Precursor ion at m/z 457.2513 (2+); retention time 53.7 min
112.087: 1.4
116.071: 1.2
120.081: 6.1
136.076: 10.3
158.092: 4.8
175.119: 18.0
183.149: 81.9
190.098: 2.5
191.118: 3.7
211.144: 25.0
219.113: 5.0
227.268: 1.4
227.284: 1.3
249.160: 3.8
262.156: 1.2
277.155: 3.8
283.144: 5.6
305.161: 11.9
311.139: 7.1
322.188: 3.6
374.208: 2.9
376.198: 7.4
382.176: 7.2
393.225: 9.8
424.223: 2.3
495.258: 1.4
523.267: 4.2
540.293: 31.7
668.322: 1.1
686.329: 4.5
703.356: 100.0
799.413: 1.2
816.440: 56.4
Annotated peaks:
- 112.087: R-NH3 immonium
- 120.081: F immonium
- 136.076: Y immonium
- 158.092: y(1)-NH3
- 175.119: y(1)
- 183.149: a(2)
- 191.118: internal FA-CO
- 211.144: b(2)
- 219.113: internal FA
- 249.160: internal LY-CO
- 277.155: internal LY
- 283.144: internal YF-CO
- 305.161: y(2)-NH3
- 311.139: internal YF
- 322.188: y(2)
- 374.208: b(3)
- 376.198: y(3)-NH3
- 382.176: internal YFA
- 393.225: y(3)
- 424.223: internal LYF
- 495.258: internal LYFA
- 523.267: y(4)-NH3
- 540.293: y(4)
- 686.329: y(5)-NH3
- 703.356: y(5)
- 799.413: y(6)-NH3
- 816.440: y(6)
Peptide: PLYFAFR, 0.99
PTMs: none
Formula: C47H64N10O9
Calculated monoisotopic mass: 912.4858 Da
Mass error: +2.5 ppm
Specificity: one end was not made by the enzyme
Residues the ladder does not order: none

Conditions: Protease for the digest: trypsin. Precursors were fragmented using HCD.